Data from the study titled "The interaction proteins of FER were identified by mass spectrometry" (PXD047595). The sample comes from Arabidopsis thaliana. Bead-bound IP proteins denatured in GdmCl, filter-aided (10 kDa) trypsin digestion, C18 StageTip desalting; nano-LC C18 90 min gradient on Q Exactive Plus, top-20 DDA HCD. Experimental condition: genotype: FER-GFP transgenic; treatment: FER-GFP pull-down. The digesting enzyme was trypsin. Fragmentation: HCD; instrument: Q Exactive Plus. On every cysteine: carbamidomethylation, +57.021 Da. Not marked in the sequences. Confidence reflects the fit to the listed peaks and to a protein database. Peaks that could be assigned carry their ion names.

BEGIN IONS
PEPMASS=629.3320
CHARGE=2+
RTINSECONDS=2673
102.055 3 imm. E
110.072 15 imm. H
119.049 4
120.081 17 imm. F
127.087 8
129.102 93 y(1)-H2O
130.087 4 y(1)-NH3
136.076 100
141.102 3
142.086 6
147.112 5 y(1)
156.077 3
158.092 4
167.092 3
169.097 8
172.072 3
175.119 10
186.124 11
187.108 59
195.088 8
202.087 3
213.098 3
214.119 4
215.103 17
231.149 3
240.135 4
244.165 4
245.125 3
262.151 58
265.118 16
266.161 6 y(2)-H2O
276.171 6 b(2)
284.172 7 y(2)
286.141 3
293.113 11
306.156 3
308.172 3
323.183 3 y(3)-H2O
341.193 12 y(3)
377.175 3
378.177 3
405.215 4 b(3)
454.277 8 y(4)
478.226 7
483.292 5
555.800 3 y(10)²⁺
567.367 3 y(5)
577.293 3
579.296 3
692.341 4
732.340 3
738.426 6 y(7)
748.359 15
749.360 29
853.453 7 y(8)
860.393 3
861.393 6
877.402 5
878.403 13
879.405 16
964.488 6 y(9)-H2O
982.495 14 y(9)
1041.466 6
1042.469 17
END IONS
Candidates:
1. FKEDGNILGHK (prob. 99%)
Mods: none
Chemical formula: C56H88N16O17
Mass error: -1.5 ppm
Cleavages seen: 9 of 10
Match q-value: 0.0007
Protein's organism: Aequorea victoria
Precursor neutral mass: 1256.649 Da
Cleavage: one end was not made by the enzyme
Order taken from the database: G5-N6